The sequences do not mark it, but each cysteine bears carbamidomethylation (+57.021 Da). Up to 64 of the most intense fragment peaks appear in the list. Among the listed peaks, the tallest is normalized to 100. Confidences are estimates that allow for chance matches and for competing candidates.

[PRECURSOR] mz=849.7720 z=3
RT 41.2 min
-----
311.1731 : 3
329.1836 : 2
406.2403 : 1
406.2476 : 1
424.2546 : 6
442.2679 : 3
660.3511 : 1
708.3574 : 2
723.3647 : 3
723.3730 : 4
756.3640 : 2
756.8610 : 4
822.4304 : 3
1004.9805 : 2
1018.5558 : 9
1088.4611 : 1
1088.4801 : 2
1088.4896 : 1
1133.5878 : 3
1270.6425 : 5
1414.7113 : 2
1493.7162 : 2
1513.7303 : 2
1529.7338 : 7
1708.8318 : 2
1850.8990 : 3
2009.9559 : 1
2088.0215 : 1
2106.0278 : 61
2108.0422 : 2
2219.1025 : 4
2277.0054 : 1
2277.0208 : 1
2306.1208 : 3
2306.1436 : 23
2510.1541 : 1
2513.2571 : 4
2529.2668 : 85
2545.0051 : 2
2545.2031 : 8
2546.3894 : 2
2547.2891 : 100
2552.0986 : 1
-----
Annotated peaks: 723.3647: y7; 822.4304: y8; 1018.5558: y10; 1133.5878: y11; 1270.6425: y12; 1850.8990: y18; 1004.9805: y20 2+; 2106.0278: y21; 2219.1025: y22; 2306.1436: y23; 329.1836: b3; 442.2679: b4; 1414.7113: b14; 1529.7338: b15; 2088.0215: y21-H2O; 311.1731: b3-H2O; 424.2546: b4-H2O; 756.3640: b15-H2O 2+; 756.8610: b15-NH3 2+; 1708.8318: b17-NH3; 2547.2891: precursor
Top hit: QISIPGTHDSGALHDPVVGPSYTAK (confidence 0.90)
PTMs: none
Elemental formula: C112H175N31O37
Precursor error: +6.9 ppm
Matched intensity: 65%
Precursor neutral mass: 2546.294 Da
Peptide ends: one end was not made by the enzyme

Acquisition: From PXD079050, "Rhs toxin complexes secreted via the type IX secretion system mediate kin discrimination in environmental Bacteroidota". Sample from Chryseobacterium nematophagum. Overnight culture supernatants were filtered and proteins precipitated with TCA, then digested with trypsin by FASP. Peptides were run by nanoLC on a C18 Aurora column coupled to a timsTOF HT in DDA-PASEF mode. Conditions of this sample: material: culture supernatant (secreted proteins); genotype: wild type; time: overnight culture; extract: TCA precipitation. The proteins had been digested by trypsin. The mass spectrometer was timsTOF HT.